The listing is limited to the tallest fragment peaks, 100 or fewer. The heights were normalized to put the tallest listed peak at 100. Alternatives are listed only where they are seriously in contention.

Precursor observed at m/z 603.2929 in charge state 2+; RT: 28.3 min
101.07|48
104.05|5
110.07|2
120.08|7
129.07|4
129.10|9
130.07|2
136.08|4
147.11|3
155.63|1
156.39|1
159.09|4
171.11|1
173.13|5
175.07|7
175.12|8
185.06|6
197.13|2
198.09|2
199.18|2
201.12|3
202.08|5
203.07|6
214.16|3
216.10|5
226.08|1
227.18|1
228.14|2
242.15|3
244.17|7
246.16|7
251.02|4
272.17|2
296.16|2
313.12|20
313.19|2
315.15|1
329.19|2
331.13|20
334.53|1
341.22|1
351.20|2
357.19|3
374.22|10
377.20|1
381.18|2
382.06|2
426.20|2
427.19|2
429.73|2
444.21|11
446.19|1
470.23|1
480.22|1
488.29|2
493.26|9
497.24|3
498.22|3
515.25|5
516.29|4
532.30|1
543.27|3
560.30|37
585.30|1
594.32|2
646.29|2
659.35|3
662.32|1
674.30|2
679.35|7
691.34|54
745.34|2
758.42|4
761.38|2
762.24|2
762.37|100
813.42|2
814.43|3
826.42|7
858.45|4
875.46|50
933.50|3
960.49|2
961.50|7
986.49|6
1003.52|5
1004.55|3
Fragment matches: 175.12 is y1+ +R; 246.16 is y2+ +A; 374.22 is y3+ +Q; 560.30 is y4+ +W; 691.34 is y5+ +M; 762.37 is y6+ +A; 875.46 is y7+ +L; 1003.52 is y8+ +Q; 203.07 is b2+ +DS; 331.13 is b3+ +Q; 444.21 is b4+ +L; 515.25 is b5+ +A; 646.29 is b6+ +M; 357.19 is y3-NH3+; 543.27 is y4-NH3+; 745.34 is y6-NH3+; 986.49 is y8-NH3+; 185.06 is b2-H2O+; 313.12 is b3-H2O+; 426.20 is b4-H2O+; 497.24 is b5-H2O+; 498.22 is b5-NH3+; 175.07 is a2+; 198.09 is SQ-H2O internal; 214.16 is QL-CO internal; 216.10 is SQ internal; 242.15 is QL internal; 313.19 is QLA internal; 446.19 is MWQ internal; 101.07 is immonium Q; 104.05 is immonium M; 159.09 is immonium W
Possible identities: {"DSQLAMWQAR": "99%"}
PTMs: none
Monoisotopic mass: 1204.5659 Da
Intensity explained: 73%
Bonds covered: 8 of 9
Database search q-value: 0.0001

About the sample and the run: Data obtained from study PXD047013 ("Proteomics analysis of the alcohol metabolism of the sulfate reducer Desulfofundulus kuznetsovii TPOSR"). The biological source of the sample is Desulfofundulus sp. TPOSR. The sample: strain: TPOSR (DSM 110707); genome: GCF_011393055.1; material: cells; treatment: lactate (20 mM) as electron donor; time: mid-exponential phase. Cleavage enzyme: trypsin. MS/MS on Orbitrap Exploris 480, fragmentation by HCD.